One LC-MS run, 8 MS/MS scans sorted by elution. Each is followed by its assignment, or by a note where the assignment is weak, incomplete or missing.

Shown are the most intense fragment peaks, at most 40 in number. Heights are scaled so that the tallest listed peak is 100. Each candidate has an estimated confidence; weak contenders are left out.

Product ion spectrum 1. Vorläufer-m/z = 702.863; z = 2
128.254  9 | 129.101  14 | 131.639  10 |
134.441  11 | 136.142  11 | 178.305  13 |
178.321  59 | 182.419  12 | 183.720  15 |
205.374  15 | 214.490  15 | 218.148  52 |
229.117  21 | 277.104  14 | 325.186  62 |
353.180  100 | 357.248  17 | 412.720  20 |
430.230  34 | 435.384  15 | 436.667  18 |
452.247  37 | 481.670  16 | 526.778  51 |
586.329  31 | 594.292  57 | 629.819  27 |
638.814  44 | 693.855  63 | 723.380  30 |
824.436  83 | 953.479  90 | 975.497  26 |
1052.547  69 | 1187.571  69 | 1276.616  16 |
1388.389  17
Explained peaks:
ion	m/z
y2	218.148
y4	430.230
y5	586.329
y6	723.380
y7	824.436
y7 2+	412.720
y8	953.479
y9	1052.547
y9 2+	526.778
b4	353.180
b5	452.247
b9	975.497
b11	1187.571
b11 2+	594.292
b12 2+	629.819
y1-H2O	129.101
a4	325.186
prec-H2O 2+	693.855
internal VE	229.117
Candidates: {"VN(-nh3)GVVETHRPDAK": "70%"}
Neutral mass: 1403.711 Da

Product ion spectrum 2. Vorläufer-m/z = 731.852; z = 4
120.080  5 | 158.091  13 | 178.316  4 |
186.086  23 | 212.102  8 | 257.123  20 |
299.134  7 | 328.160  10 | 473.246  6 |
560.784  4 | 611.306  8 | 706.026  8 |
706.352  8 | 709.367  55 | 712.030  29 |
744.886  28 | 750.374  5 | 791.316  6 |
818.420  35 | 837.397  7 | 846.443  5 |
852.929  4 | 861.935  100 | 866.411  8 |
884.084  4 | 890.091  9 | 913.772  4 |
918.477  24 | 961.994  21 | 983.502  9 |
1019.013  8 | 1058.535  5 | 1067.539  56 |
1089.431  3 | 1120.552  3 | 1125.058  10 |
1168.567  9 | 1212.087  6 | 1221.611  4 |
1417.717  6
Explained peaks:
ion	m/z
y8	846.443
y9	983.502
y10	1120.552
y10 2+	560.784
y11	1221.611
y11 2+	611.306
y13	1417.717
y13 2+	709.367
y13 3+	473.246
y14 2+	744.886
y15 2+	818.420
y16 2+	861.935
y17 2+	918.477
y18 2+	961.994
y19 2+	1019.013
y20 2+	1067.539
y20 3+	712.030
y21 2+	1125.058
y21 3+	750.374
y22 2+	1168.567
y23 2+	1212.087
y24 3+	837.397
y25 3+	866.411
y26 3+	890.091
y27 3+	913.772
b2	186.086
b3	257.123
b4	328.160
b9	791.316
b12	1089.431
y16-H2O 2+	852.929
y20-H2O 2+	1058.535
a2	158.091
internal PN	212.102
internal PNS	299.134
F immonium	120.080
Candidates: {"NAAASSSSDPNSLSFAPVTHHNASGLTQR": "99%"}
Elemental formula: C121H190N40O45
Theoretical neutral mass: 2923.3809 Da
Share of listed intensity explained: 96%
Neutral mass: 2923.379 Da

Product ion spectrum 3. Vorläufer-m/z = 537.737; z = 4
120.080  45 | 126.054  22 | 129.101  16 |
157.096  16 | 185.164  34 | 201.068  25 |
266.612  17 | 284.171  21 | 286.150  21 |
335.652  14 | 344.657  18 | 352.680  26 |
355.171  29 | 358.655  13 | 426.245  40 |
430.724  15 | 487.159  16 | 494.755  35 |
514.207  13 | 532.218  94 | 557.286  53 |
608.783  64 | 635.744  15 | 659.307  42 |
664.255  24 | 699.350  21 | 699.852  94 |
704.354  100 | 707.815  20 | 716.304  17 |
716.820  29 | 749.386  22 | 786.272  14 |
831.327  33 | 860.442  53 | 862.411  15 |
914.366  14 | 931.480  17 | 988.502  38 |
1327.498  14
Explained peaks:
ion	m/z
y2	284.171
y4	426.245
y5	557.286
y6	704.354
y6 2+	352.680
y8	860.442
y8 2+	430.724
y9	931.480
y10	988.502
y10 2+	494.755
y11 2+	608.783
y12 2+	659.307
y13 2+	716.820
b2	286.150
b3	514.207
y1-H2O	129.101
y13-H2O 2+	707.815
internal GV	157.096
F immonium	120.080
Candidates: {"REC(nem)P(ox)SDTC(nem)GAGVFMAAHK via the M+2 peak": "70%"}
Neutral mass: 2146.919 Da (M+2 peak)

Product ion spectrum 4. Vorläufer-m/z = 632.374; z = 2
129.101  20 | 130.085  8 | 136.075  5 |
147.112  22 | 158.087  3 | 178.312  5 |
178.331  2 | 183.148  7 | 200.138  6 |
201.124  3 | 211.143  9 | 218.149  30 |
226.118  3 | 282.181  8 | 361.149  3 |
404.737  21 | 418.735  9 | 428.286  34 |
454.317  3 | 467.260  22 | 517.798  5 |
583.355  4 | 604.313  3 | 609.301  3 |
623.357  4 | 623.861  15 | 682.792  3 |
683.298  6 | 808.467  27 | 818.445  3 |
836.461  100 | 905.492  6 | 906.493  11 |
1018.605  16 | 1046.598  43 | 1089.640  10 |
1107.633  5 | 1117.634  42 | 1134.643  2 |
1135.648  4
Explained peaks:
ion	m/z
y1	147.112
y2	218.149
y4	428.286
y11	1107.633
b4	454.317
b5	583.355
b8	836.461
b8 2+	418.735
b9 2+	467.260
b10	1046.598
b11	1117.634
y1-H2O	129.101
y1-NH3	130.085
y2-H2O	200.138
y2-NH3	201.124
y9-NH3	906.493
b8-H2O	818.445
a8	808.467
a10	1018.605
a11	1089.640
prec-NH3 2+	623.861
internal PL-CO	183.148
internal PL	211.143
internal PLA	282.181
Candidates: {"RLALEN(-nh3)GVPLAK": "70%"}
Neutral mass: 1262.733 Da

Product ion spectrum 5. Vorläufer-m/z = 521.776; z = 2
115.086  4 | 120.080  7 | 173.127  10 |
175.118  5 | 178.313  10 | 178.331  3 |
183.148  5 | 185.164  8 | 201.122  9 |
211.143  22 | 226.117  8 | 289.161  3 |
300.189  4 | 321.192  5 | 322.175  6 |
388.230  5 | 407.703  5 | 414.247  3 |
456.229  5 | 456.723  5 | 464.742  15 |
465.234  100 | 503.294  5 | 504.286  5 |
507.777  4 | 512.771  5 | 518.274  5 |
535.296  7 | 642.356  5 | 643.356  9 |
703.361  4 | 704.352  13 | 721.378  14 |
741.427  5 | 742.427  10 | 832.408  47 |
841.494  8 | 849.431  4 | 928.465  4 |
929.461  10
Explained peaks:
ion	m/z
y1	175.118
y2	289.161
y3	388.230
y4	535.296
y5	721.378
y6	832.408
y7	929.461
y7 2+	465.234
b2	211.143
b3	322.175
y4-NH3	518.274
y5-NH3	704.352
y7-NH3 2+	456.723
a2	183.148
prec-H2O 2+	512.771
F immonium	120.080
Candidates: {"IPQ(-nh3)WFVNR": "75%"}
Neutral mass: 1041.537 Da

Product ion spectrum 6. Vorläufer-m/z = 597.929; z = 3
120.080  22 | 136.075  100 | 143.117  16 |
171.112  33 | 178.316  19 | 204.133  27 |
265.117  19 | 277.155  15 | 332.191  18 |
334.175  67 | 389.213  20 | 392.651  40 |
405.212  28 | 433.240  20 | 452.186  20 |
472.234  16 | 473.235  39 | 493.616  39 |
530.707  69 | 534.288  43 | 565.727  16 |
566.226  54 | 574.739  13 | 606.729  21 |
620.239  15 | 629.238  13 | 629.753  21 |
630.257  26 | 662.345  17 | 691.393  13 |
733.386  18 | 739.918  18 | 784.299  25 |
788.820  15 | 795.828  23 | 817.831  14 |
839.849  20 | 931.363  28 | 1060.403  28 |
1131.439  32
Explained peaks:
ion	m/z
y2	204.133
y3	332.191
y4	433.240
y5	534.288
y6	662.345
y7	733.386
y15 2+	839.849
b2	171.112
b3	334.175
y11-NH3 2+	629.238
a2	143.117
internal GYIA	405.212
F immonium	120.080
Y immonium	136.075
Candidates: {"LGYIAPDFEAQTTQGK and an iron(III) ion in place of three protons (+52.911 Da), position not fixed by the fragments": "45%", "LGYLAPDFEAQTTQGK + an iron(III) ion in place of three protons (+52.911 Da) (site open)": "45%"}
These differ only by I and L, which have the same mass.
Neutral mass: 1790.765 Da

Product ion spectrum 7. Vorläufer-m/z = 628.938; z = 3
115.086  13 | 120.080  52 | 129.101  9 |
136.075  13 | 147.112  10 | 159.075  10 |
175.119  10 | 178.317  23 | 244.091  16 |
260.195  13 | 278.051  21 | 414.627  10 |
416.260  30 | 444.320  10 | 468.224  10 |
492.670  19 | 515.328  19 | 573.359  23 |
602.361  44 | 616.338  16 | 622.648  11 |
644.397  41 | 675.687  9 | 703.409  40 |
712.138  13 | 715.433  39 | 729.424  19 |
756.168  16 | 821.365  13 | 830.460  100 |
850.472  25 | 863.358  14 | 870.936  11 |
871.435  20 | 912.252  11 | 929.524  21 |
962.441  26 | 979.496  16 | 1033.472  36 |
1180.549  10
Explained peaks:
ion	m/z
y1	147.112
y2	260.195
y4	444.320
y5	573.359
y6	644.397
y7	715.433
y8	830.460
y9	929.524
y15 2+	821.365
b2	244.091
b6	756.168
y1-H2O	129.101
Candidates: {"DQTDDQVTVDAAEAILK with an iron(III) ion in place of three protons (+52.911 Da) (unlocalised)": "90%"}
Neutral mass: 1883.792 Da

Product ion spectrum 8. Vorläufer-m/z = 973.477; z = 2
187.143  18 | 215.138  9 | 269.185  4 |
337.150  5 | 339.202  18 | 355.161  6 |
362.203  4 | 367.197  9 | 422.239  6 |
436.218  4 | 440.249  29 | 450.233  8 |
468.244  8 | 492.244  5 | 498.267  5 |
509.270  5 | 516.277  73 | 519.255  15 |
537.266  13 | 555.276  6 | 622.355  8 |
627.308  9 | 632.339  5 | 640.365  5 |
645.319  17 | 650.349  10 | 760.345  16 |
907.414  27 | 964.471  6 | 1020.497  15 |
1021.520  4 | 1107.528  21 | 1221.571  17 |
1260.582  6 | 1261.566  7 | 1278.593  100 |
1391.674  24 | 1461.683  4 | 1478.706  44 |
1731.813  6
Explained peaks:
ion	m/z
y3	362.203
y5	516.277
y6	645.319
y7	760.345
y8	907.414
y9	1020.497
y10	1107.528
y11	1221.571
y12	1278.593
y13	1391.674
y14	1478.706
y17	1731.813
b2	215.138
b5	468.244
b6	555.276
y5-H2O	498.267
y6-H2O	627.308
y12-H2O	1260.582
y12-NH3	1261.566
y14-NH3	1461.683
b5-H2O	450.233
b6-H2O	537.266
b7-H2O	650.349
b11-H2O	1021.520
a2	187.143
a5	440.249
prec-H2O 2+	964.471
internal LD(-h2o)GV	367.197
Candidates: {"TLD(-h2o)GVSIGNSLFDEPGSQK": "85%"}
Elemental formula: C84H132N22O31
Theoretical neutral mass: 1944.9429 Da
Share of listed intensity explained: 86%
Neutral mass: 1944.939 Da

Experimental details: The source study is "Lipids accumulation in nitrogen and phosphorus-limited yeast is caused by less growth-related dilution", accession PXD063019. Species listed for the study: Yarrowia lipolytica and Rhodotorula toruloides. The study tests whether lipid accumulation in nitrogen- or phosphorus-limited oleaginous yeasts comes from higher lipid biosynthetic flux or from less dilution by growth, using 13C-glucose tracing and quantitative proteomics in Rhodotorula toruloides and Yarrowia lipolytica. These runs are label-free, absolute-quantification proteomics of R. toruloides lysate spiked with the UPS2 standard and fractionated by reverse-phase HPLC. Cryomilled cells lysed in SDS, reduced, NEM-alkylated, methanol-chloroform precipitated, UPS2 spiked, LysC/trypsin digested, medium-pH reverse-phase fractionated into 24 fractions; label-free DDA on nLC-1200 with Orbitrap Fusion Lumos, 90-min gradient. Conditions of this sample: strain: IFO0880; material: cells; method: label-free data-dependent acquisition, Orbitrap Fusion Lumos. The peptides result from digestion with trypsin. Fragmented by HCD.